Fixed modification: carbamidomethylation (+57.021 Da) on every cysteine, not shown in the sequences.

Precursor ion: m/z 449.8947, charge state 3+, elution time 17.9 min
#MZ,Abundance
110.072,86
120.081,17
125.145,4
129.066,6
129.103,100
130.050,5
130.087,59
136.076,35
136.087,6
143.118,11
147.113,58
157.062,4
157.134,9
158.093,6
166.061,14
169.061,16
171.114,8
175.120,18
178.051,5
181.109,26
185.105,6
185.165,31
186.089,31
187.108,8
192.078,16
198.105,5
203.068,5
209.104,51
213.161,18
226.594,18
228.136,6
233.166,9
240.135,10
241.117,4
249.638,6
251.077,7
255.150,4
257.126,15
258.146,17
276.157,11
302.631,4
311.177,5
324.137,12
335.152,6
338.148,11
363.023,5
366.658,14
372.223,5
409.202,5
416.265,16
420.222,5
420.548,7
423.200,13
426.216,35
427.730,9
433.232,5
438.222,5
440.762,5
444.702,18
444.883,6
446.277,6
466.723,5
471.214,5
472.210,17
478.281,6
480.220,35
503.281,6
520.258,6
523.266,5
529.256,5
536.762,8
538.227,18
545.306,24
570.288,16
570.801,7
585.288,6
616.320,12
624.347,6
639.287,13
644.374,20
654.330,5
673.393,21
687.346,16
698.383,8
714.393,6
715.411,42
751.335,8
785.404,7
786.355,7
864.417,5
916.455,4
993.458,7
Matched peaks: 147.113 y1+ +K | 276.157 y2+ +E | 503.281 y4+ +NL | 673.393 y6+ +GL | 570.288 y10++ | 426.216 y11+++ +H | 209.104 b2+ +AH | 423.200 b4+ +DV | 538.227 b5+ +D | 338.148 b6++ +H | 366.658 b7++ +G | 480.220 b9++ +LN | 536.762 b10++ +L | 129.103 y1-H2O+ | 130.087 y1-NH3+ | 258.146 y2-H2O+ | 471.214 b9-H2O++ | 181.109 a2+ | 110.072 imm(H)
Interpretation: AHDVDHGLNLEK
Match confidence: 99%
Mods: none | Molecular formula: C57H90N18O20 | Monoisotopic mass: 1346.6579 Da | Cleavages seen: 10 of 11 | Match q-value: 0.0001 | Stretches of unproven order: D3-V4

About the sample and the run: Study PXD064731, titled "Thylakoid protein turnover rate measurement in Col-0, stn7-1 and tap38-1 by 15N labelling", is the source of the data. Sample from Arabidopsis thaliana. The sample: strain: Col-0; genotype: wild type; treatment: 15N metabolic labelling. Proteolysis: trypsin. Fragmentation was carried out by HCD, with Orbitrap Exploris 240 as the instrument.